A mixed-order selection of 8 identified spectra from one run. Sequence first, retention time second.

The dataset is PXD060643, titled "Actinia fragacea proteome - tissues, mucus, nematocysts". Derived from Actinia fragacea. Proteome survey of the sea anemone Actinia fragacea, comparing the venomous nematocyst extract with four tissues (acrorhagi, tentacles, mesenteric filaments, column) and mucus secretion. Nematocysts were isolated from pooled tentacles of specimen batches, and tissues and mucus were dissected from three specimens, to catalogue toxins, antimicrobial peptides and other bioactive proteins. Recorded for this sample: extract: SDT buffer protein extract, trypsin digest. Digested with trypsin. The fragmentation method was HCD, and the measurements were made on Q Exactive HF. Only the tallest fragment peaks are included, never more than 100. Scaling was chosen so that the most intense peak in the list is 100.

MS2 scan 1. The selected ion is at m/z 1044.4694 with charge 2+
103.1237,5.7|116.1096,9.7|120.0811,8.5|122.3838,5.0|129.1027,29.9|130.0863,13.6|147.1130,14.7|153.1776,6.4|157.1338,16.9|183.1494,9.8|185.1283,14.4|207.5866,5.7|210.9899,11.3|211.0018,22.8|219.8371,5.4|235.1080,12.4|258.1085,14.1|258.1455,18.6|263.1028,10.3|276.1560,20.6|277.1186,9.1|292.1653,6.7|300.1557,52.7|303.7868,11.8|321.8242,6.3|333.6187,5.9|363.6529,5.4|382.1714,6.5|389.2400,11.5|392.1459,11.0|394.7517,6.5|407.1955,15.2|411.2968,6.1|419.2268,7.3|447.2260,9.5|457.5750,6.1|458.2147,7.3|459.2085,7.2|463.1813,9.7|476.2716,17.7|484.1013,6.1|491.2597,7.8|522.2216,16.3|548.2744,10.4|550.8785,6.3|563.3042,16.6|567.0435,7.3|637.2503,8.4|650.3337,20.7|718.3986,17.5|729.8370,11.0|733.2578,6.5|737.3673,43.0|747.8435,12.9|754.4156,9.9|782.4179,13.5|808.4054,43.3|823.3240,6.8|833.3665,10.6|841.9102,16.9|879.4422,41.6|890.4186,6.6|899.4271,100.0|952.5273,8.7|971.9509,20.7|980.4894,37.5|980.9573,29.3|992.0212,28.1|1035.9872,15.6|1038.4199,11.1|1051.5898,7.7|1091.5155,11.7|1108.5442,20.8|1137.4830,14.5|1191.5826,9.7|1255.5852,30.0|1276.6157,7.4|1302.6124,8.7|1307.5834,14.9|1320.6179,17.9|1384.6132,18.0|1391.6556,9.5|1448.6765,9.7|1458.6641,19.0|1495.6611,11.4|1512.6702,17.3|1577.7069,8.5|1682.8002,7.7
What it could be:
1. ALDFEQEM[+15.9949]QTAASSSSLEK (90%)
Marked peaks:
147.1130	y(1)
276.1560	y(2)
389.2400	y(3)
476.2716	y(4)
563.3042	y(5)
650.3337	y(6)
737.3673	y(7)
808.4054	y(8)
879.4422	y(9)
980.4894	y(10)
1108.5442	y(11)
1255.5852	y(12)
185.1283	b(2)
300.1557	b(3)
447.2260	b(4)
833.3665	b(7)
129.1027	y(1)-H2O
130.0863	y(1)-NH3
258.1455	y(2)-H2O
1091.5155	y(11)-NH3
1191.5826	y(12)-CH4SO
1495.6611	y(14)-NH3
747.8435	y(14)-H2O 2+
157.1338	a(2)
419.2268	a(4)
235.1080	int(DF-CO)
258.1085	int(EQ)
263.1028	int(DF)
277.1186	int(FE)
392.1459	int(DFE)
120.0811	immonium F
Eluted at 44.3 min

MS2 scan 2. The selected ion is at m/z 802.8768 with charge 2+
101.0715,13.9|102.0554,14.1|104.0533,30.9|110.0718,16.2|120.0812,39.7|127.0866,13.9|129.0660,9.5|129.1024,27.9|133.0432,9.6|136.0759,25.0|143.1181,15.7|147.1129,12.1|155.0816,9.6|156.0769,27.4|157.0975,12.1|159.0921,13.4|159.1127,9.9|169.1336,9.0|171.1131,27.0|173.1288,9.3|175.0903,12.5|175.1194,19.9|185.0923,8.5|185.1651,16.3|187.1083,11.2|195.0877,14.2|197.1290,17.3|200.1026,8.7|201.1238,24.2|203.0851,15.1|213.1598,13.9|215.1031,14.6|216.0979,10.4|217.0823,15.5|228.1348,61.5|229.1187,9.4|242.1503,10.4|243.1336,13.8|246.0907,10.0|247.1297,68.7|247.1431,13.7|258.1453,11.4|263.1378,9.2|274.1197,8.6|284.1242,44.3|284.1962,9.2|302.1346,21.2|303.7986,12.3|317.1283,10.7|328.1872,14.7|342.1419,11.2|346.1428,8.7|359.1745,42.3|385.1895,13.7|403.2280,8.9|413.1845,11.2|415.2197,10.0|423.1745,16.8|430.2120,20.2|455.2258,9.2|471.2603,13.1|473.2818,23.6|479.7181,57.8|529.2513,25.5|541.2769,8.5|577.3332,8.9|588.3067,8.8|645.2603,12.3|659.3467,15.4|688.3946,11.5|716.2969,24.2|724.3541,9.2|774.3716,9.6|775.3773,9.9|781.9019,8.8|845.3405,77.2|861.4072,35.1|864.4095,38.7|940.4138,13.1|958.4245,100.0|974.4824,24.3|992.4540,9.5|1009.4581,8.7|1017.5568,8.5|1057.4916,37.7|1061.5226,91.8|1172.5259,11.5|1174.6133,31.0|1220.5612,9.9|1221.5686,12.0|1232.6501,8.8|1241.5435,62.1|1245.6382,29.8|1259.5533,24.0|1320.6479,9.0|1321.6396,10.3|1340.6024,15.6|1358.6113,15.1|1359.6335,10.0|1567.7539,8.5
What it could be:
1. GHYTEGAELVDSVLD (99%)
Marked peaks:
247.1297	y(2)
774.3716	y(14) 2+
195.0877	b(2)
645.2603	b(6)
716.2969	b(7)
845.3405	b(8)
423.1745	b(8) 2+
958.4245	b(9)
479.7181	b(9) 2+
1057.4916	b(10)
529.2513	b(10) 2+
1172.5259	b(11)
1259.5533	b(12)
1358.6113	b(13)
229.1187	y(2)-H2O
328.1872	y(3)-H2O
415.2197	y(4)-H2O
940.4138	b(9)-H2O
1241.5435	b(12)-H2O
1340.6024	b(13)-H2O
284.1242	int(VDS-H2O)
302.1346	int(VDS)
102.0554	immonium E
110.0718	immonium H
136.0759	immonium Y
Eluted at 59.3 min

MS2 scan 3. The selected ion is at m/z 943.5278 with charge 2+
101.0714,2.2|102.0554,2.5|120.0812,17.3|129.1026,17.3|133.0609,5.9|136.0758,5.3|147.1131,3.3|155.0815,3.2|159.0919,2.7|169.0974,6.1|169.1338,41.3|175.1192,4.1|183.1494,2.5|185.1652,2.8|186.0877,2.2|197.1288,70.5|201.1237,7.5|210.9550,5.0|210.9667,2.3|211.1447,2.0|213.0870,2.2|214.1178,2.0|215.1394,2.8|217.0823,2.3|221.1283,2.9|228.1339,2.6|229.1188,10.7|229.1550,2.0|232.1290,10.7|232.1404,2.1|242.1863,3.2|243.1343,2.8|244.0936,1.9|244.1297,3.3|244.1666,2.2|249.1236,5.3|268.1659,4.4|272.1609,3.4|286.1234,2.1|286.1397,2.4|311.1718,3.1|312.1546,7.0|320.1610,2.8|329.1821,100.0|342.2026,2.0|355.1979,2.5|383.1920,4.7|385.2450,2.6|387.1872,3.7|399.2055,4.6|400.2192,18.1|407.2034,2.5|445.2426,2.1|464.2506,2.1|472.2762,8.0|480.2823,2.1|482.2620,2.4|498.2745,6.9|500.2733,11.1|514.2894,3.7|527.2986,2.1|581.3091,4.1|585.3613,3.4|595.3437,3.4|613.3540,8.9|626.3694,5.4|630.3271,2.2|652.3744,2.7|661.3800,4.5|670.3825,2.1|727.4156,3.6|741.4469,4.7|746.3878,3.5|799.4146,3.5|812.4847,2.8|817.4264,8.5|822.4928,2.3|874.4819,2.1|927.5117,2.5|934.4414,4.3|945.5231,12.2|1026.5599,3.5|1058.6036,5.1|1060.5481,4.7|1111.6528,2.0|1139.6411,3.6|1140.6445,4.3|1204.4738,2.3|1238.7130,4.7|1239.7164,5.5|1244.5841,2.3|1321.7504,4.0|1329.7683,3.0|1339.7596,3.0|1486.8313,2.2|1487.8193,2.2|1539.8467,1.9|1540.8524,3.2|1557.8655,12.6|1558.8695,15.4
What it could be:
1. VETGILKPGMLVTFAPVN (99%)
Marked peaks:
133.0609	y(1)
232.1290	y(2)
329.1821	y(3)
400.2192	y(4)
229.1188	b(2)
387.1872	b(4)
500.2733	b(5)
613.3540	b(6)
741.4469	b(7)
1026.5599	b(10)
1139.6411	b(11)
1238.7130	b(12)
1339.7596	b(13)
670.3825	b(13) 2+
1486.8313	b(14)
1557.8655	b(15)
214.1178	y(2)-H2O
311.1718	y(3)-H2O
383.1920	y(4)-NH3
630.3271	y(6)-H2O
312.1546	b(3)-H2O
482.2620	b(5)-H2O
595.3437	b(6)-H2O
1321.7504	b(13)-H2O
661.3800	b(13)-H2O 2+
1539.8467	b(15)-H2O
1540.8524	b(15)-NH3
201.1237	a(2)
472.2762	a(5)
585.3613	a(6)
1111.6528	a(11)
155.0815	int(PG)
169.0974	int(AP)
169.1338	int(PV-CO)
197.1288	int(PV)
221.1283	int(TF-CO)
242.1863	int(LK)
249.1236	int(TF)
268.1659	int(APV)
272.1609	int(TGI)
286.1234	int(PGM)
320.1610	int(TFA)
385.2450	int(TGIL)
399.2055	int(PGML)
498.2745	int(PGMLV)
102.0554	immonium E
120.0812	immonium F
1140.6445	b(11) iso1
1239.7164	b(12) iso1
1558.8695	b(15) iso1
Eluted at 74.3 min

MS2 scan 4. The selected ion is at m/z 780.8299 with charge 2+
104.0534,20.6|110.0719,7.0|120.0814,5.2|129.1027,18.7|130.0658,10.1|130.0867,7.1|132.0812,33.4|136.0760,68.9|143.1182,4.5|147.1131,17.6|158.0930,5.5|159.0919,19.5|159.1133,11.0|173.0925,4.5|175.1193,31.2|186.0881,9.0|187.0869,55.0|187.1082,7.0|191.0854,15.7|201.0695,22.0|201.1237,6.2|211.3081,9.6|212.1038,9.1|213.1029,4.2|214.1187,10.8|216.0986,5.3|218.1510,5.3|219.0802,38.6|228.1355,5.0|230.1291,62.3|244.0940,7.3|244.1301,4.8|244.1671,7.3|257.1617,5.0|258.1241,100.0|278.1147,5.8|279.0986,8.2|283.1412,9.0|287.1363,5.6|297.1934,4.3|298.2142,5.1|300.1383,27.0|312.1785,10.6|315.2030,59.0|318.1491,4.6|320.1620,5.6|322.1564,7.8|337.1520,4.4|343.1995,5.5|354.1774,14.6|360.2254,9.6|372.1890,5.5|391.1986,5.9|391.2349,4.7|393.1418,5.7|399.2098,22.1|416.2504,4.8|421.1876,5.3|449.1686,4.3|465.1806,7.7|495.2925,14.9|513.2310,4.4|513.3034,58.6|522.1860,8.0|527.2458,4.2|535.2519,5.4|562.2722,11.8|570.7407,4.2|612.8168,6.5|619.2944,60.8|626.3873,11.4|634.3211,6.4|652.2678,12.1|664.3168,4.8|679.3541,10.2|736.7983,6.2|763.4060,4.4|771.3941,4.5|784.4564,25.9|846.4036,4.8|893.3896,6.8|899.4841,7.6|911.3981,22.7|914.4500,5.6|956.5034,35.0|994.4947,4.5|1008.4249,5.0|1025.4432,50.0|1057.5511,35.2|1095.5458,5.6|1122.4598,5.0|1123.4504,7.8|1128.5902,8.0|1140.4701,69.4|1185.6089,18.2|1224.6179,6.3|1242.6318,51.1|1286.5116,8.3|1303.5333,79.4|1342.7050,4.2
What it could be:
1. AWYDNEYGYSHR (99%)
Marked peaks:
175.1193	y(1)
312.1785	y(2)
399.2098	y(3)
562.2722	y(4)
619.2944	y(5)
911.3981	y(7)
1025.4432	y(8)
513.2310	y(8) 2+
1140.4701	y(9)
570.7407	y(9) 2+
1303.5333	y(10)
652.2678	y(10) 2+
258.1241	b(2)
421.1876	b(3)
158.0930	y(1)-NH3
893.3896	y(7)-H2O
1008.4249	y(8)-NH3
1122.4598	y(9)-H2O
1123.4504	y(9)-NH3
1286.5116	y(10)-NH3
736.7983	y(11)-NH3 2+
230.1291	a(2)
216.0986	int(NE-CO)
244.0940	int(NE)
279.0986	int(YD)
393.1418	int(YDN)
522.1860	int(YDNE)
110.0719	immonium H
136.0760	immonium Y
159.0919	immonium W
Eluted at 36.7 min

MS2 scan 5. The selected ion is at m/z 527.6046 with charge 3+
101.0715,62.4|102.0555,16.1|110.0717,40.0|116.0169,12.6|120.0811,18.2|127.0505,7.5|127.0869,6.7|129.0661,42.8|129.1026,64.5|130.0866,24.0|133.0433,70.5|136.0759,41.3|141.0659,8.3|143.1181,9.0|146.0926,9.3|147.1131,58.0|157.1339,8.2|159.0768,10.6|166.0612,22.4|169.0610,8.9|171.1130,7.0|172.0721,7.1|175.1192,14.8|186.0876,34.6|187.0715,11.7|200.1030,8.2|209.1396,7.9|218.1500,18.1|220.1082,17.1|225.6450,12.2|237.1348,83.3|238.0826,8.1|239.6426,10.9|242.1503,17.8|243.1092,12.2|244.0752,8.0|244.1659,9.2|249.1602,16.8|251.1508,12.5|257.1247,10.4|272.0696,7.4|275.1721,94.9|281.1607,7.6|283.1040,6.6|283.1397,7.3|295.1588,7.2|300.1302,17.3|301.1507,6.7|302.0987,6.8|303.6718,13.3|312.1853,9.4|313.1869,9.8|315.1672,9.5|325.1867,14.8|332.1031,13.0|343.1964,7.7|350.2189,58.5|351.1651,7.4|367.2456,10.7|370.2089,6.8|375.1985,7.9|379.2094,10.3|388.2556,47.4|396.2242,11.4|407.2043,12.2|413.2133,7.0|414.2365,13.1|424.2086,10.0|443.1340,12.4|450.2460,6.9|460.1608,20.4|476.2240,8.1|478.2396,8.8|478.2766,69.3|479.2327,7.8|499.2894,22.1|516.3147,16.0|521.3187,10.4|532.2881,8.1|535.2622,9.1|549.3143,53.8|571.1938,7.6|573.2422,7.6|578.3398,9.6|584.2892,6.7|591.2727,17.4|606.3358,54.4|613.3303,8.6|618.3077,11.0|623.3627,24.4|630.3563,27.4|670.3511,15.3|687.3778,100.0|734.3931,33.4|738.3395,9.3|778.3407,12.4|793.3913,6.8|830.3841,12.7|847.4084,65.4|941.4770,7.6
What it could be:
1. VHLQAGQC[+57.0215]GNQIGAK (99%)
Marked peaks:
147.1131	y(1)
218.1500	y(2)
275.1721	y(3)
388.2556	y(4)
516.3147	y(5)
630.3563	y(6)
687.3778	y(7)
847.4084	y(8)
424.2086	y(8) 2+
237.1348	b(2)
350.2189	b(3)
478.2766	b(4)
239.6426	b(4) 2+
549.3143	b(5)
606.3358	b(6)
303.6718	b(6) 2+
734.3931	b(7)
476.2240	b(9) 2+
129.1026	y(1)-H2O
130.0866	y(1)-NH3
499.2894	y(5)-NH3
613.3303	y(6)-NH3
670.3511	y(7)-NH3
830.3841	y(8)-NH3
532.2881	b(5)-NH3
295.1588	b(6)-NH3 2+
209.1396	a(2)
521.3187	a(5)
578.3398	a(6)
129.0661	int(AG)
143.1181	int(IG-CO)
171.1130	int(IG)
172.0721	int(GN)
186.0876	int(GQ)
200.1030	int(QA)
242.1503	int(LQ)
243.1092	int(NQ)
251.1508	int(HL)
257.1247	int(QAG)
300.1302	int(GNQ)
313.1869	int(LQA)
332.1031	int(C[+57.0215]GN)
370.2089	int(LQAG)
379.2094	int(HLQ)
413.2133	int(GNQI)
450.2460	int(HLQA)
460.1608	int(QC[+57.0215]GN)
101.0715	immonium Q
110.0717	immonium H
133.0433	immonium C(cam)
Eluted at 17.0 min

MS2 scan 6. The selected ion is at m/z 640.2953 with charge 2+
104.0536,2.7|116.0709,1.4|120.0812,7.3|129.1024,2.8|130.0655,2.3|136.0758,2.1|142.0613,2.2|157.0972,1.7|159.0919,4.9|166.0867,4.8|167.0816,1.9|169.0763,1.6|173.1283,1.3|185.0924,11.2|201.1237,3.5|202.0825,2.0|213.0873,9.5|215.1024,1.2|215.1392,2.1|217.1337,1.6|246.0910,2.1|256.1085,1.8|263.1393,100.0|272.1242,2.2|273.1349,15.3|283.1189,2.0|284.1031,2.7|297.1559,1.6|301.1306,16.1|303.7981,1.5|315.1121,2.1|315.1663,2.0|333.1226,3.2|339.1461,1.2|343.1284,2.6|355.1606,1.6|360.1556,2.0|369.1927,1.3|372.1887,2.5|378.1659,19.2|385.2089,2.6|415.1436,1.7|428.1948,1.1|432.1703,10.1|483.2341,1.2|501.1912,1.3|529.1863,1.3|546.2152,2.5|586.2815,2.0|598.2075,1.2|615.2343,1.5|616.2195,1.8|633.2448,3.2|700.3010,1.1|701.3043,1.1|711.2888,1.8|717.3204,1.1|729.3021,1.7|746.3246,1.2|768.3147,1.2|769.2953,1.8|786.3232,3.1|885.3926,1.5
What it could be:
1. NWMNSLGVDPF (99%)
Marked peaks:
166.0867	y(1)
263.1393	y(2)
378.1659	y(3)
301.1306	b(2)
432.1703	b(3)
546.2152	b(4)
633.2448	b(5)
746.3246	b(6)
360.1556	y(3)-H2O
283.1189	b(2)-H2O
284.1031	b(2)-NH3
415.1436	b(3)-NH3
529.1863	b(4)-NH3
615.2343	b(5)-H2O
616.2195	b(5)-NH3
729.3021	b(6)-NH3
786.3232	b(7)-NH3
885.3926	b(8)-NH3
273.1349	a(2)
129.1024	int(GV-CO)
157.0972	int(GV)
173.1283	int(SL-CO)
185.0924	int(DP-CO)
201.1237	int(SL)
202.0825	int(NS)
213.0873	int(DP)
215.1024	int(VD)
246.0910	int(MN)
272.1242	int(GVD)
297.1559	int(NSL-H2O)
315.1121	int(MNS-H2O)
315.1663	int(NSL)
333.1226	int(MNS)
372.1887	int(NSLG)
385.2089	int(LGVD)
104.0536	immonium M
120.0812	immonium F
159.0919	immonium W
Eluted at 76.6 min

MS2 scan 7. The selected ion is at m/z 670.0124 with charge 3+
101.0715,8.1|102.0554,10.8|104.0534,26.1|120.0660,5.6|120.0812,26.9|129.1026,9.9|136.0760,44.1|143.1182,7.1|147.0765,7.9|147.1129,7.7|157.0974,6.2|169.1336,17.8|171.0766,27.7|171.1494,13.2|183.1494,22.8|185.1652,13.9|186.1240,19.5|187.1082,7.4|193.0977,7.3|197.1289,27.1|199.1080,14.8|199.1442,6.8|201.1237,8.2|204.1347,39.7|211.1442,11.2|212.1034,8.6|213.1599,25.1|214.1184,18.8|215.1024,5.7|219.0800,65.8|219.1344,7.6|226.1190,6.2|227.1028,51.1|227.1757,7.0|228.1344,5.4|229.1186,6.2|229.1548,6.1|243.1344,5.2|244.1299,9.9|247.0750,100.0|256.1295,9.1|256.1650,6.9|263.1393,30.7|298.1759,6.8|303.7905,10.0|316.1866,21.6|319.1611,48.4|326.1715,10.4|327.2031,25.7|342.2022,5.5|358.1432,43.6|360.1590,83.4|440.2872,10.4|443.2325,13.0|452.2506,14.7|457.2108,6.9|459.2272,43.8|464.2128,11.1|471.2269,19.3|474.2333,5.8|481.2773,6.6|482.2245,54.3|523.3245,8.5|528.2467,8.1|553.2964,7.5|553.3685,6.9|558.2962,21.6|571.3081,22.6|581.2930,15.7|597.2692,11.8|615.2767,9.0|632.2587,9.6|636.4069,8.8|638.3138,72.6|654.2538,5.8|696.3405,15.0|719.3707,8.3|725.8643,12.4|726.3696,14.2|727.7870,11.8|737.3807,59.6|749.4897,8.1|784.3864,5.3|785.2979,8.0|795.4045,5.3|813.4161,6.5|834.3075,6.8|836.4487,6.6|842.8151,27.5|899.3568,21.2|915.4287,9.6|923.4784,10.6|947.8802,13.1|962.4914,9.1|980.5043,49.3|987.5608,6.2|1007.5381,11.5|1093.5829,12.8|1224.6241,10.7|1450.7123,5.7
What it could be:
1. DMIVVPEMIGSVVGVYN[+0.9840]GK (99%)
Marked peaks:
147.1129	y(1)
204.1347	y(2)
319.1611	y(3)
482.2245	y(4)
581.2930	y(5)
638.3138	y(6)
737.3807	y(7)
836.4487	y(8)
923.4784	y(9)
980.5043	y(10)
1093.5829	y(11)
1224.6241	y(12)
1450.7123	y(14)
725.8643	y(14) 2+
247.0750	b(2)
360.1590	b(3)
459.2272	b(4)
558.2962	b(5)
784.3864	b(7)
915.4287	b(8)
129.1026	y(1)-H2O
186.1240	y(2)-H2O
187.1082	y(2)-NH3
464.2128	y(4)-H2O
962.4914	y(10)-H2O
219.0800	a(2)
157.0974	int(VG)
169.1336	int(VP-CO)
171.1494	int(VV-CO)
185.1652	int(IV-CO)
197.1289	int(VP)
199.1080	int(PE-CO)
199.1442	int(VV)
213.1599	int(IV)
226.1190	int(GSV-H2O)
227.1028	int(PE)
244.1299	int(GSV)
256.1650	int(VVG)
263.1393	int(VY)
326.1715	int(VPE)
358.1432	int(PEM)
457.2108	int(VPEM)
471.2269	int(PEMI)
528.2467	int(PEMIG)
615.2767	int(PEMIGS)
102.0554	immonium E
104.0534	immonium M
136.0760	immonium Y
726.3696	y(14) 2+ iso1
Eluted at 76.5 min

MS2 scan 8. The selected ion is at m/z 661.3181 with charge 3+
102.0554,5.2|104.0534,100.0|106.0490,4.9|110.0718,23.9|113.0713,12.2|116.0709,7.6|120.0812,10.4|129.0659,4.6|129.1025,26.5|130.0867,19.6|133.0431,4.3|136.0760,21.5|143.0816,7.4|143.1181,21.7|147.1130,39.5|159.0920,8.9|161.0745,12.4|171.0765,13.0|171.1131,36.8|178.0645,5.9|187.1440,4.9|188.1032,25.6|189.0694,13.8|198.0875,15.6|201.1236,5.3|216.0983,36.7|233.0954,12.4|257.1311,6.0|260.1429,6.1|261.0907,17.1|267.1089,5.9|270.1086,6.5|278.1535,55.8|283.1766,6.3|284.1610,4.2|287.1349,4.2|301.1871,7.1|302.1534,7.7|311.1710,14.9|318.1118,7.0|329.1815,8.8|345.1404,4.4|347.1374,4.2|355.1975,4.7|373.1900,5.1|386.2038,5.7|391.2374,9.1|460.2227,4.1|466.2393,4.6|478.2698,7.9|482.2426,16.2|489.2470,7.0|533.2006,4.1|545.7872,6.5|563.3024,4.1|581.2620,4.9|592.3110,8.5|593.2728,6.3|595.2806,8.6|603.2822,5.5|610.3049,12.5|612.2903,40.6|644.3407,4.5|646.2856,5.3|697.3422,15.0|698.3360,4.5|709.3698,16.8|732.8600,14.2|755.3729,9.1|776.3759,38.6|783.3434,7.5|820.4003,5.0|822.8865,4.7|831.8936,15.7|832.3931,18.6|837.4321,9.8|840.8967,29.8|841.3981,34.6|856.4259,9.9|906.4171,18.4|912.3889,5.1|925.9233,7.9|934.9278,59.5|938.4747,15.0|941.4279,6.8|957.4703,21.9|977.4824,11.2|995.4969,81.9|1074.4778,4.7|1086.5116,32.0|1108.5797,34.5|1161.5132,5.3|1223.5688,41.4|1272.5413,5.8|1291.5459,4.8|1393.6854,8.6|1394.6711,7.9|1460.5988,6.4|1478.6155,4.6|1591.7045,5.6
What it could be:
1. LGMESAGIHETTYNSIMK (99%)
Marked peaks:
147.1130	y(1)
278.1535	y(2)
391.2374	y(3)
478.2698	y(4)
592.3110	y(5)
755.3729	y(6)
856.4259	y(7)
957.4703	y(8)
1086.5116	y(9)
1223.5688	y(10)
612.2903	y(10) 2+
1393.6854	y(12)
697.3422	y(12) 2+
732.8600	y(13) 2+
776.3759	y(14) 2+
840.8967	y(15) 2+
906.4171	y(16) 2+
934.9278	y(17) 2+
171.1131	b(2)
302.1534	b(3)
646.2856	b(7)
1591.7045	b(15)
129.1025	y(1)-H2O
130.0867	y(1)-NH3
260.1429	y(2)-H2O
603.2822	y(10)-H2O 2+
831.8936	y(15)-H2O 2+
925.9233	y(17)-H2O 2+
143.1181	a(2)
129.0659	int(AG)
161.0745	int(GM-CO)
189.0694	int(GM)
198.0875	int(SAG-H2O)
201.1236	int(SI)
216.0983	int(SAG)
233.0954	int(ME-CO)
261.0907	int(ME)
267.1089	int(HE)
318.1118	int(GME)
329.1815	int(SAGI)
345.1404	int(ESAG)
102.0554	immonium E
104.0534	immonium M
110.0718	immonium H
136.0760	immonium Y
832.3931	y(15)-H2O 2+ iso1
841.3981	y(15) 2+ iso1
Eluted at 43.8 min